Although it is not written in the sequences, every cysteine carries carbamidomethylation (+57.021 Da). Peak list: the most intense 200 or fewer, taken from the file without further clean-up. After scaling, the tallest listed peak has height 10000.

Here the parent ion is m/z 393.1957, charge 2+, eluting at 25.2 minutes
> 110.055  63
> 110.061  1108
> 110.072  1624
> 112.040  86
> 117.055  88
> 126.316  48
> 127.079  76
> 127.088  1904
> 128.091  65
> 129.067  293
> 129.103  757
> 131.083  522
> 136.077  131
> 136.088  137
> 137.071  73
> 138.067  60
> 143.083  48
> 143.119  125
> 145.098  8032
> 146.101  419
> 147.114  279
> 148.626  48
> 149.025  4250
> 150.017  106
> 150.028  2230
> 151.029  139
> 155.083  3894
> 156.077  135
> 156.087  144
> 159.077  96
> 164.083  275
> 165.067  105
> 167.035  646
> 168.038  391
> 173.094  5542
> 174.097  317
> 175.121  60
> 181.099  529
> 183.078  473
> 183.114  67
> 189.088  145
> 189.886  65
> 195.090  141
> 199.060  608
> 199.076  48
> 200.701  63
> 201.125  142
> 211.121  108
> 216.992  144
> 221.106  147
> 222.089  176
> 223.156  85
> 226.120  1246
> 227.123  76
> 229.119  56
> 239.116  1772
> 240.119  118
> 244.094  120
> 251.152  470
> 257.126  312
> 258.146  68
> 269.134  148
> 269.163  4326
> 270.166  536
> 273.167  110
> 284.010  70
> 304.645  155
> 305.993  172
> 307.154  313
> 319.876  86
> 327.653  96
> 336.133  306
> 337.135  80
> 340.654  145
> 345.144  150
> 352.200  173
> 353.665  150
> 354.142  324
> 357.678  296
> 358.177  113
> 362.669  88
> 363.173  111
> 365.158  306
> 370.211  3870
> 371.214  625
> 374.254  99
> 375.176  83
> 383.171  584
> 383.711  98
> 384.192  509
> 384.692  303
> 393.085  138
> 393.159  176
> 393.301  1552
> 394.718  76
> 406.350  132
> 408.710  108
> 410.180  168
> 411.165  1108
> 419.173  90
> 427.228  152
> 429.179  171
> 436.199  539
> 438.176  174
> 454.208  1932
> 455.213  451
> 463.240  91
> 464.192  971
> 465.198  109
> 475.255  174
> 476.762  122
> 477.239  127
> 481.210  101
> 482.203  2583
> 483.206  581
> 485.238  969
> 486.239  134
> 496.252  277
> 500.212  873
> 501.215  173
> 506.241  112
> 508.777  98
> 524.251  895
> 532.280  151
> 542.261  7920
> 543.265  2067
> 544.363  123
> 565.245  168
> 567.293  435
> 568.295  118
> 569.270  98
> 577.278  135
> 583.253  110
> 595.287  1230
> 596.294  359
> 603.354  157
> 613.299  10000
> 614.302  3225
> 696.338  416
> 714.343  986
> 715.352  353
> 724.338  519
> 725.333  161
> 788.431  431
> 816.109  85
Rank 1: ATAGDTHL (0.99)
Modifications: none
Molecular formula: C32H52N10O13
Mass error: +6.8 ppm
Bonds covered: 6 of 7
Precursor neutral mass: 784.377 Da
Order taken from the database: H7-L8
Peak assignments: 613.299 -> y6; 145.098 -> a2; 542.261 -> y5; 173.094 -> b2; 269.163 -> y2; 155.083 -> b2-H2O; 370.211 -> y3; 614.302 -> y6 isotope; 543.265 -> y5 isotope; 239.116 -> int(TH); 110.072 -> imm(H); 226.120 -> b3-H2O; 595.287 -> y6-H2O; 411.165 -> int(GDTH); 714.343 -> y7; 485.238 -> y4; 524.251 -> y5-H2O; 371.214 -> y3 isotope; 270.166 -> y2 isotope; 384.192 -> p-H2O++; 251.152 -> y2-H2O; 146.101 -> a2 isotope; 696.338 -> y7-H2O; 596.294 -> y6-H2O isotope; 715.352 -> y7 isotope; 354.142 -> int(DTH); 174.097 -> b2 isotope; 307.154 -> y6++; 336.133 -> int(DTH-H2O); 384.692 -> p-H2O++ isotope; 357.678 -> y7++; 129.067 -> int(AG); 352.200 -> y3-H2O; 345.144 -> int(TAGD); 221.106 -> int(TH-H2O); 156.087 -> b2-H2O isotope; 486.239 -> y4 isotope; 244.094 -> int(AGD); 240.119 -> int(TH) isotope; 358.177 -> y7++ isotope; 211.121 -> int(TH-CO); 337.135 -> int(DTH-H2O) isotope; 227.123 -> b3-H2O isotope

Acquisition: The sample was taken from Homo sapiens. These are HCD spectra.